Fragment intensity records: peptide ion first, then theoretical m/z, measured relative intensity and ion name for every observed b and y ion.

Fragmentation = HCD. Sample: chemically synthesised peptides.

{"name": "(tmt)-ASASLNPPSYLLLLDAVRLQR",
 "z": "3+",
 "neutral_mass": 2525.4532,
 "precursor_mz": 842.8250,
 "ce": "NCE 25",
 "peak_list": {"371.738": [100, "y6^2"], "773.435": [40, "b6"], "877.520": [40, "y15^2"], "1113.634": [20, "y20^2"], "1176.678": [20, "b20^2"]}}

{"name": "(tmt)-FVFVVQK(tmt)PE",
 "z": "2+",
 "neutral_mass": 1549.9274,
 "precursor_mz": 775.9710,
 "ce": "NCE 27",
 "peak_list": {"245.113": [2, "y2"], "377.239": [14, "b1"], "476.307": [19, "b2"], "602.371": [8, "y3"], "623.375": [11, "b3"], "653.918": [100, "b7^2"], "702.444": [2, "b8^2"], "722.444": [13, "b4"], "730.430": [12, "y4"], "821.512": [12, "b5"], "829.498": [14, "y5"], "928.567": [7, "y6"], "949.571": [7, "b6"], "1075.635": [14, "y7"], "1174.703": [7, "y8"]}}

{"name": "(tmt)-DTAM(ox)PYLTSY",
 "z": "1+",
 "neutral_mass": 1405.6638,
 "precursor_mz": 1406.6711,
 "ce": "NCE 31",
 "peak_list": {"269.113": [3, "y2"], "345.197": [21, "b1"], "446.245": [29, "b2"], "483.245": [3, "y4"], "517.282": [100, "b3"], "646.308": [7, "y5"], "664.317": [95, "b4"], "743.361": [21, "y6"], "761.370": [7, "b5"], "890.396": [1, "y7"], "924.433": [42, "b6"], "1037.517": [33, "b7"], "1138.565": [13, "b8"], "1225.597": [4, "b9"]}}

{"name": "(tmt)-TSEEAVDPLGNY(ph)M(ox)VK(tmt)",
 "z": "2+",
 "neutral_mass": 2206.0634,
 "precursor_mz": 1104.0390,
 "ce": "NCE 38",
 "peak_list": {"331.218": [16, "b1"], "376.276": [40, "y1"], "418.250": [9, "b2"], "475.344": [13, "y2"], "547.292": [17, "b3"], "622.380": [2, "y3"], "676.335": [36, "b4"], "747.372": [37, "b5"], "846.441": [23, "b6"], "865.409": [1, "y4"], "961.468": [100, "b7"], "979.452": [1, "y5"], "1036.474": [5, "y6"], "1058.520": [3, "b8"], "1149.558": [1, "y7"], "1171.604": [5, "b9"], "1228.626": [4, "b10"], "1246.610": [11, "y8"], "1342.669": [3, "b11"], "1585.698": [1, "b12"]}}

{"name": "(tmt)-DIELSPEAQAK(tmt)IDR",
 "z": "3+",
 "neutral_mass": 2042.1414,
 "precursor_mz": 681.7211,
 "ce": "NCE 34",
 "peak_list": {"175.119": [100, "y1"], "345.197": [36, "b1"], "416.266": [7, "y5^2"], "458.281": [14, "b2"], "515.814": [71, "y7^2"], "587.324": [50, "b3"], "628.862": [43, "y9^2"], "672.378": [29, "y10^2"], "700.408": [36, "b4"], "728.920": [29, "y11^2"], "787.440": [50, "b5"], "793.441": [14, "y12^2"], "820.967": [7, "b11^2"], "849.983": [21, "y13^2"], "935.022": [57, "b13^2"], "1013.535": [14, "b7"], "1256.716": [7, "y9"]}}

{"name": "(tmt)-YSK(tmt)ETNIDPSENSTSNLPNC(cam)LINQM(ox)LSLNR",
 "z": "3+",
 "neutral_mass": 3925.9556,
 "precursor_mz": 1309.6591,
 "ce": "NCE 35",
 "peak_list": {"175.119": [5, "y1"], "289.162": [4, "y2"], "393.234": [6, "b1"], "402.246": [4, "y3"], "419.265": [1, "b3^2"], "480.266": [2, "b2"], "483.787": [4, "b4^2"], "489.278": [11, "y4"], "534.310": [2, "b5^2"], "591.332": [13, "b6^2"], "602.362": [7, "y5"], "647.874": [7, "b7^2"], "705.387": [100, "b8^2"], "749.397": [4, "y6"], "753.914": [2, "b9^2"], "794.900": [2, "y13^2"], "797.430": [4, "b10^2"], "837.523": [3, "b3"], "861.951": [6, "b11^2"], "877.456": [3, "y7"], "918.973": [7, "b12^2"], "962.489": [6, "b13^2"], "966.566": [5, "b4"], "991.499": [14, "y8"], "1013.012": [4, "b14^2"], "1056.528": [4, "b15^2"], "1067.614": [3, "b5"], "1104.583": [11, "y9"], "1113.550": [14, "b16^2"], "1170.092": [6, "b17^2"], "1181.657": [11, "b6"], "1217.667": [3, "y10"], "1294.741": [9, "b7"], "1377.698": [2, "y11"], "1409.768": [37, "b8"], "1588.793": [7, "y13"], "1589.790": [10, "b24^2"]}}

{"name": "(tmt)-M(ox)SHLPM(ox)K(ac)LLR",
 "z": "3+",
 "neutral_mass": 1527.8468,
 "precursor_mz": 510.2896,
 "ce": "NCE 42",
 "peak_list": {"175.119": [72, "y1"], "288.203": [24, "y2"], "301.152": [61, "b3^2"], "357.694": [7, "b4^2"], "359.718": [2, "y5^2"], "377.206": [31, "b1"], "401.287": [31, "y3"], "406.220": [2, "b5^2"], "408.244": [54, "y6^2"], "479.738": [3, "b6^2"], "533.315": [2, "y8^2"], "564.791": [2, "b7^2"], "571.393": [70, "y4"], "601.297": [100, "b3"], "714.381": [13, "b4"], "718.428": [18, "y5"], "815.481": [34, "y6"], "928.565": [2, "y7"]}}

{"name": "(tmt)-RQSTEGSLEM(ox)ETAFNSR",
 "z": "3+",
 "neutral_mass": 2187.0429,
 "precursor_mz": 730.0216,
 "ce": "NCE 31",
 "peak_list": {"175.119": [12, "y1"], "416.230": [25, "b5^2"], "488.256": [38, "b7^2"], "523.262": [25, "y4"], "544.799": [38, "b8^2"], "594.299": [38, "y5"], "609.320": [100, "b9^2"], "682.838": [25, "b10^2"], "695.347": [50, "y6"], "747.359": [38, "b11^2"], "797.883": [12, "b12^2"], "824.390": [50, "y7"], "833.401": [12, "b13^2"], "971.425": [25, "y8"], "975.506": [25, "b7"], "1088.590": [12, "b8"], "1100.468": [12, "y9"], "1217.632": [12, "b9"]}}

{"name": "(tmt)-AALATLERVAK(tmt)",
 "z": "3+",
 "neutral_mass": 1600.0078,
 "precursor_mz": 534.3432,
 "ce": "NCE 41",
 "peak_list": {"273.694": [1, "y3^2"], "301.207": [41, "b1"], "351.745": [43, "y4^2"], "372.244": [50, "b2"], "376.276": [55, "y1"], "416.266": [5, "y5^2"], "447.313": [100, "y2"], "472.808": [5, "y6^2"], "485.328": [61, "b3"], "523.332": [6, "y7^2"], "528.324": [34, "b8^2"], "546.381": [70, "y3"], "556.366": [83, "b4"], "558.851": [12, "y8^2"], "577.858": [6, "b9^2"], "613.377": [20, "b10^2"], "615.393": [16, "y9^2"], "650.911": [35, "y10^2"], "657.413": [91, "b5"], "702.482": [5, "y4"], "770.497": [21, "b6"], "831.525": [4, "y5"], "899.540": [22, "b7"], "1045.657": [9, "y7"], "1055.641": [3, "b8"], "1116.694": [11, "y8"], "1229.778": [4, "y9"], "1300.815": [3, "y10"]}}